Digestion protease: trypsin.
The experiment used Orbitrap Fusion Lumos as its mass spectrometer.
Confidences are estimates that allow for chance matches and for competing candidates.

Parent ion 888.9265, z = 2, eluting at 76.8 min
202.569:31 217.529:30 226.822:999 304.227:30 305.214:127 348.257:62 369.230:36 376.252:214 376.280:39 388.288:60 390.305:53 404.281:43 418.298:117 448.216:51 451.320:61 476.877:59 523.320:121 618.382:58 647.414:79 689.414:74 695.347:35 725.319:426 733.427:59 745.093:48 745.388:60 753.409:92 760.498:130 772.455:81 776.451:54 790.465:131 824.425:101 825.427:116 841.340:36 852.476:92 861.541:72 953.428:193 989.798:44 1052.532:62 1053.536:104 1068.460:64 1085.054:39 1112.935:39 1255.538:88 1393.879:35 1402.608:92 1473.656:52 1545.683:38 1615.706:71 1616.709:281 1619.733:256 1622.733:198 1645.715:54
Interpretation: (+304.21)-AFWDIDYNSGER
How sure: confident
Elemental formula: C74[13C]7H114N18[15N]2O25 | Calculated mass: 1775.8440 Da | Share of listed intensity explained: 25% | Bond coverage: 6 of 11 | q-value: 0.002
Fragment annotation:
| m/z | ion |
|---|---|
| 305.214 | tag ion |
| 348.257 | a1 |
| 376.252 | b1 |
| 448.216 | y4 |
| 523.320 | b2 |
| 725.319 | y6 |
| 824.425 | b4 |
| 953.428 | y8 |
| 1052.532 | b6 |
| 1068.460 | y9 |